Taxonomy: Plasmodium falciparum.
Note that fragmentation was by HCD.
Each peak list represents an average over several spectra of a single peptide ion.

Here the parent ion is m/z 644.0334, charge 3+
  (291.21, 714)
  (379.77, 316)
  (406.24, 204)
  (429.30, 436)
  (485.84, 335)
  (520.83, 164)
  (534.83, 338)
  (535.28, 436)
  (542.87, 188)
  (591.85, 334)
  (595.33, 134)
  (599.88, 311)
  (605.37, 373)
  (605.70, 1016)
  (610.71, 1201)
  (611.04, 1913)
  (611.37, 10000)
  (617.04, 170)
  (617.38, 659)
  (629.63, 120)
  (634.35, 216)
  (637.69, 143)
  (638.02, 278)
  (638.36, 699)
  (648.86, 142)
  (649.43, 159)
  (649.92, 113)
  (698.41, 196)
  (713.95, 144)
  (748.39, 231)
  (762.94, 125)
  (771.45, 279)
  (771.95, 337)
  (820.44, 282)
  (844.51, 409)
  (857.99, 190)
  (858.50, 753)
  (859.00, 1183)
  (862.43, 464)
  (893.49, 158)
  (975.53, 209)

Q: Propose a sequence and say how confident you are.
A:
1) [+144.1021]-K[+144.1021]K[+144.1021]S[+79.9663]VLNNVEDK[+144.1021] | 99%

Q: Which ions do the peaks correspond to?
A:
- 291.21: y1
- 379.77: b3-H3PO4++
- 406.24: y2
- 429.30: b4-H3PO4++
- 485.84: b5-H3PO4++
- 534.83: b5++
- 535.28: y3
- 542.87: b6-H3PO4++
- 591.85: b6++
- 599.88: b7-H3PO4++
- 611.37: p-H3PO4+++
- 634.35: y4
- 638.02: p-H2O+++
- 638.36: p-NH3+++
- 698.41: b8++
- 713.95: b9-H3PO4++
- 748.39: y5
- 762.94: b9++
- 771.45: b10-H3PO4++
- 771.95: b10-H3PO4++ iso1
- 820.44: b10++
- 862.43: y6
- 975.53: y7

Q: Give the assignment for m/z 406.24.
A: The annotation at m/z 406.24 is y2, which stands for the last 2 residues (DK), charge 1+.

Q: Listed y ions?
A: y1, y2, y3, y4, y5, y6 and y7.

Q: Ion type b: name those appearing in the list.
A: b5, b6, b8, b9 and b10.